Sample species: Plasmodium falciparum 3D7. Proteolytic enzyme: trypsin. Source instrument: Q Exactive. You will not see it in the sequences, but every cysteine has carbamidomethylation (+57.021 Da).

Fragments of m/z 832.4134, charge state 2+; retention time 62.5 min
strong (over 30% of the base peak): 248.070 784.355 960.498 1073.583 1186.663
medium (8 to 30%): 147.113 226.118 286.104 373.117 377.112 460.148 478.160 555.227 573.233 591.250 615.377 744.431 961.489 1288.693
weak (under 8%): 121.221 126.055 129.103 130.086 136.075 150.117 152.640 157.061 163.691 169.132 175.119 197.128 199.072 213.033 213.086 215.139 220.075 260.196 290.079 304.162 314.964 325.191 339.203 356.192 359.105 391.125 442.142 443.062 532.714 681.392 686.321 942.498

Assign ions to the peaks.
147.11,y1
260.20,y2
615.38,y5
744.43,y6
960.50,y8
1073.58,y9
1186.66,y10
248.07,b2
377.11,b3
478.16,b4
591.25,b5
129.10,y1-H2O
130.09,y1-NH3
942.50,y8-H2O
359.11,b3-H2O
460.15,b4-H2O
573.23,b5-H2O
686.32,b6-H2O
220.08,a2
197.13,TL-H2O internal
215.14,TL internal
290.08,CE internal
356.19,QNL internal
373.12,CET-H2O internal
391.13,CET internal

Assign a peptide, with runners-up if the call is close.
SCETLLESEQNLLK
Posterior probability: 99%

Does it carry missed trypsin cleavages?
Missed sites: 0.